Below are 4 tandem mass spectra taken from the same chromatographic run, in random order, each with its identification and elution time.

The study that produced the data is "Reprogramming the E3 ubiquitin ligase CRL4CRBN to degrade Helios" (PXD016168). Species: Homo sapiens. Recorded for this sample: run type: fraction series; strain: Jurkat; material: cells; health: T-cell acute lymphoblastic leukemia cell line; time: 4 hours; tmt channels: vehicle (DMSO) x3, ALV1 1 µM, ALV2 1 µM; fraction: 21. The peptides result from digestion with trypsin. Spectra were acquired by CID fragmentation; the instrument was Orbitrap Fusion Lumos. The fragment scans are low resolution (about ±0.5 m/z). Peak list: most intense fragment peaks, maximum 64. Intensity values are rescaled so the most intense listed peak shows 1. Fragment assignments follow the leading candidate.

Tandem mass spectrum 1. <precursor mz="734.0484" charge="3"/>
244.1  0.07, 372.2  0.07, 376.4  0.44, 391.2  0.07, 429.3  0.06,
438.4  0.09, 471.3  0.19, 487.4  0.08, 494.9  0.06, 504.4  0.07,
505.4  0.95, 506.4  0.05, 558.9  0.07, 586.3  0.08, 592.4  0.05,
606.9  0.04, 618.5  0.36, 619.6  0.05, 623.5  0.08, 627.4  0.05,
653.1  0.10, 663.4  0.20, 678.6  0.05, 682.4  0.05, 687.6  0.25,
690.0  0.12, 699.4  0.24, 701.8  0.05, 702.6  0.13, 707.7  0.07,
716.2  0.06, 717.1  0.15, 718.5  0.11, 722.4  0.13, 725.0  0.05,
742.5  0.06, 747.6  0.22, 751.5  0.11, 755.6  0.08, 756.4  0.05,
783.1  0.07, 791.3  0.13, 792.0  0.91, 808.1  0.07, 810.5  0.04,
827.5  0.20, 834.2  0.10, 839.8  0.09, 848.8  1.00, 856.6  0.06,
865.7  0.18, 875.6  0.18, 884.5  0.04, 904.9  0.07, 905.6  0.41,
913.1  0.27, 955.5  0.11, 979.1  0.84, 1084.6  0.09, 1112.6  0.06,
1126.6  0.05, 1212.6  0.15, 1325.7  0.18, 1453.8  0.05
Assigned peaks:
372.2: b3
376.4: y1
438.4: y5++
471.3: b4
487.4: y2-H2O
494.9: y6++
505.4: y2
506.4: y2 iso1
558.9: y7++
586.3: b5
606.9: b10++
618.5: y3
619.6: y3 iso1
623.5: y8++
663.4: b11++
678.6: y9-H2O++
682.4: b6-NH3
687.6: y9++
699.4: b6
718.5: b12-H2O++
742.5: y10-H2O++
747.6: y4
751.5: y10++
783.1: b13-H2O++
792.0: b13++
808.1: y11++
810.5: b7-NH3
827.5: b7
839.8: b14-H2O++
848.8: b14++
856.6: y12-H2O++
865.7: y12++
875.6: y5
913.1: b15++
955.5: b8
979.1: y14++
1084.6: b9
1212.6: b10
1325.7: b11
1453.8: b12
Call: NQEVDLQQEQIQELEK[+229.1629]
Estimated confidence: 99%
RT: 94.1 min

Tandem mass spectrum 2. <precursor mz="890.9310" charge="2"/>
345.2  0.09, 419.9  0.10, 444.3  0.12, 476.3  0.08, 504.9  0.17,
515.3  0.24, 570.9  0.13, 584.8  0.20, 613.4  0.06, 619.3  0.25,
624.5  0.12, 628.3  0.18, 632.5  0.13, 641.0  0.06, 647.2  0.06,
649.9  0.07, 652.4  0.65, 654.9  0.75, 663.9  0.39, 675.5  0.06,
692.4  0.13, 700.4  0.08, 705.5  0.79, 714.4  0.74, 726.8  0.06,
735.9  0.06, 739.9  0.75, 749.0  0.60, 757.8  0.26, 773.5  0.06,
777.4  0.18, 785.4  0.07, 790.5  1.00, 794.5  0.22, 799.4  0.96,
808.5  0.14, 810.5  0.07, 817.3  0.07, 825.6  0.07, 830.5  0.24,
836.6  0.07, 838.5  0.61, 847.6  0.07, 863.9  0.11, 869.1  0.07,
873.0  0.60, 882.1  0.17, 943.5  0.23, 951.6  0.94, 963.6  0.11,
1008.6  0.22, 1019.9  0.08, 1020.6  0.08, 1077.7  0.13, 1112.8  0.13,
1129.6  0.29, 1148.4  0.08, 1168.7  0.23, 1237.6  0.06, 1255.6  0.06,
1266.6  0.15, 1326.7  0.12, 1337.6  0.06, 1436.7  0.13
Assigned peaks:
345.2: b1
444.3: b2
504.9: b7++
515.3: b3
584.8: b8++
613.4: y6
624.5: a4
628.3: b9++
652.4: b4
663.9: b10++
714.4: b11++
773.5: y7
808.5: b13++
810.5: a5
830.5: y8
838.5: b5
882.1: prec-H2O++
943.5: y9
951.6: b6
1008.6: b7
1129.6: y10
1168.7: b8
1237.6: b9-H2O
1255.6: b9
1266.6: y11
1326.7: b10
1337.6: y12
1436.7: y13
Call: [+229.1629]-DVAHWLGC[+57.0215]SATSTF
Estimated confidence: 99%
RT: 155.2 min

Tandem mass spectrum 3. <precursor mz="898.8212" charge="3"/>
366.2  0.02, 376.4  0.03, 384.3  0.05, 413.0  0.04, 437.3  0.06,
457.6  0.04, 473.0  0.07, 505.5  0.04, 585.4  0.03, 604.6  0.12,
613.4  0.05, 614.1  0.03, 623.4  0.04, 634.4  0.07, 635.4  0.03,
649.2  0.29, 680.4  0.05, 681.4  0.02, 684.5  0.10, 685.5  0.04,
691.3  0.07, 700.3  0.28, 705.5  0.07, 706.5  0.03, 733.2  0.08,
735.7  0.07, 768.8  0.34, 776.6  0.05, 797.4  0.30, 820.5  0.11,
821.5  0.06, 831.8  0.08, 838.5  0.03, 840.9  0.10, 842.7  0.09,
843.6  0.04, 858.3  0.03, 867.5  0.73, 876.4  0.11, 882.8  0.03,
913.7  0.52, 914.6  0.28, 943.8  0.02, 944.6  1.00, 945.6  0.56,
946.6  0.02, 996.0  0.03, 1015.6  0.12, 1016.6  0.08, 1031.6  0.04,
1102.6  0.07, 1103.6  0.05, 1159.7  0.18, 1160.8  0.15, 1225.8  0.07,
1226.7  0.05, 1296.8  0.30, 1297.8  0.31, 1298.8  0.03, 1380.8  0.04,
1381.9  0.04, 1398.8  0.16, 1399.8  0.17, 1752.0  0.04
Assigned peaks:
376.4: y1
473.0: y7++
505.5: y2
585.4: b5
604.6: b13-H2O++
613.4: b13++
634.4: y3
635.4: y3 iso1
649.2: b14++
684.5: b6
685.5: b6 iso1
700.3: y13++
705.5: y4
706.5: y4 iso1
733.2: b16++
735.7: y14++
768.8: b17++
776.6: y5
797.4: b18++
831.8: b19-H2O++
840.9: b19++
842.7: b8
843.6: b8 iso1
876.4: b20++
913.7: b9
914.6: b9 iso1
944.6: y7
945.6: y7 iso1
1015.6: y8
1016.6: y8 iso1
1102.6: y9
1103.6: y9 iso1
1159.7: y10
1160.8: y10 iso1
1225.8: b13
1226.7: b13 iso1
1296.8: b14
1297.8: b14 iso1
1380.8: y13-H2O
1398.8: y13
Call: [+229.1629]-GGAVAVSAAPGSAAPAAGSAPAAAEEK[+229.1629]
Estimated confidence: 99%
RT: 76.2 min

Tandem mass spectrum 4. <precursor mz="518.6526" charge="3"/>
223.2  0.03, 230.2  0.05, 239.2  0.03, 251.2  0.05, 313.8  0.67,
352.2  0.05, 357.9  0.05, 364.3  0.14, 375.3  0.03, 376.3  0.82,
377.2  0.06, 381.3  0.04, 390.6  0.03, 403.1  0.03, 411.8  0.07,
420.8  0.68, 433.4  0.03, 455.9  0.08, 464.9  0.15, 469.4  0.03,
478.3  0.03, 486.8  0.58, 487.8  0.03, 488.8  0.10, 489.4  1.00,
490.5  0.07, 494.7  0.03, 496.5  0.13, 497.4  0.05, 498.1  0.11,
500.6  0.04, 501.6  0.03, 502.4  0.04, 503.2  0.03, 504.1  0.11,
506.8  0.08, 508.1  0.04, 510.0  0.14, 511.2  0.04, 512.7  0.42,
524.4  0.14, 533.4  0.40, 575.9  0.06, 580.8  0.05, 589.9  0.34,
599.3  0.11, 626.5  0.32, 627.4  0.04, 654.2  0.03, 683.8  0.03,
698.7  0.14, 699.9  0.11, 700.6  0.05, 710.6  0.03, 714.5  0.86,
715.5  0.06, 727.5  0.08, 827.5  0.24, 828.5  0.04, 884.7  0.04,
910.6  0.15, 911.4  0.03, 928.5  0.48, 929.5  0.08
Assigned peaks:
313.8: y3++
364.3: y4++
376.3: y1
377.2: y1 iso1
420.8: y5++
464.9: b6++
489.4: y2
490.5: y2 iso1
512.7: prec-H2O+++
524.4: b7-H2O++
533.4: b7++
589.9: b8++
626.5: y3
627.4: y3 iso1
714.5: b4
715.5: b4 iso1
727.5: y4
827.5: b5
828.5: b5 iso1
910.6: b6-H2O
911.4: b6-H2O iso1
928.5: b6
929.5: b6 iso1
Call: [+229.1629]-QQLDLTHLK[+229.1629]
Estimated confidence: 99%
RT: 78.1 min